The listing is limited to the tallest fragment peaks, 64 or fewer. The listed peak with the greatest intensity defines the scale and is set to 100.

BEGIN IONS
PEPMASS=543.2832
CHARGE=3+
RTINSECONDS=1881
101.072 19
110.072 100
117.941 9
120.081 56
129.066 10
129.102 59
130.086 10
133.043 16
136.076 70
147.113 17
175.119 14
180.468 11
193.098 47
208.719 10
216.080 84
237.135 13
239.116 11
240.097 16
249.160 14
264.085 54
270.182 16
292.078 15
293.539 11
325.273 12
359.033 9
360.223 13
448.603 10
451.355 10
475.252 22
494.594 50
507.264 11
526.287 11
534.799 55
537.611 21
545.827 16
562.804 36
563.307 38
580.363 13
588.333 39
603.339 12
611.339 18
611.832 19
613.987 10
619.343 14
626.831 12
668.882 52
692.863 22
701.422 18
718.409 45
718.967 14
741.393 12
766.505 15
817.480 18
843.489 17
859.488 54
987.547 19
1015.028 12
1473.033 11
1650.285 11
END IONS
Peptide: C(+57.02)MIVHQGTILDNVK (firm)
Calculated monoisotopic mass: 1626.8222 Da | Error: +3.4 ppm | Explained intensity: 42% | Cleavages seen: 9 of 13 | Protein: Transcriptional activator Myb (MYB, P10242) | Order taken from the database: C1-M2, I3-V4, G7-T8, N12-V13
Marked peaks: 147.113 [y1+ +K]; 360.223 [y3+ +NV]; 475.252 [y4+ +D]; 588.333 [y5+ +L]; 701.422 [y6+ +I]; 859.488 [y8+ +GT]; 987.547 [y9+ +Q]; 562.804 [y10++ +H]; 668.882 [y12++ +IV]; 292.078 [b2+ +C(+57.02)M]; 129.102 [y1-H2O+]; 130.086 [y1-NH3+]; 603.339 [y11-H2O++]; 133.043 [a1+]; 264.085 [a2+]; 537.611 [prec-NH3+++]; 101.072 [Q immonium]; 110.072 [H immonium]; 563.307 [y10++ 13C]

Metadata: The specimen is from Homo sapiens. Sample conditions: strain: U2OS; material: cells; method: Q Exactive HF; fraction: F5. Proteins were digested with trypsin. Dissociation method: HCD.